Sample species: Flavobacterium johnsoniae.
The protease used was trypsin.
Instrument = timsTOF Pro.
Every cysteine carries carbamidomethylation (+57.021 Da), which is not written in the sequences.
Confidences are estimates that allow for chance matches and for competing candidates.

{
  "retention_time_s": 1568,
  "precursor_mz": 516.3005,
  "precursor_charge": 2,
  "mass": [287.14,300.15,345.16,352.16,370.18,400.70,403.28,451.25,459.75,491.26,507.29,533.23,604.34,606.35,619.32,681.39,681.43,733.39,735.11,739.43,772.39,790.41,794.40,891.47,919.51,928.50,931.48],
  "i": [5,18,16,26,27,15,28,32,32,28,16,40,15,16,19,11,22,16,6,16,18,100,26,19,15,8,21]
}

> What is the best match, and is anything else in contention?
{"LKGELACLK": "almost certain"}

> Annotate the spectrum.
m/z 300.15: internal GEL
m/z 345.16: internal LAC
m/z 459.75: y8++
m/z 491.26: y4
m/z 507.29: parent-H2O++
m/z 604.34: y5
m/z 733.39: y6
m/z 772.39: b7
m/z 790.41: y7

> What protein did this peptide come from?
dTDP-4-dehydrorhamnose reductase (Fjoh_0332, A5FN47), residues 132 to 140.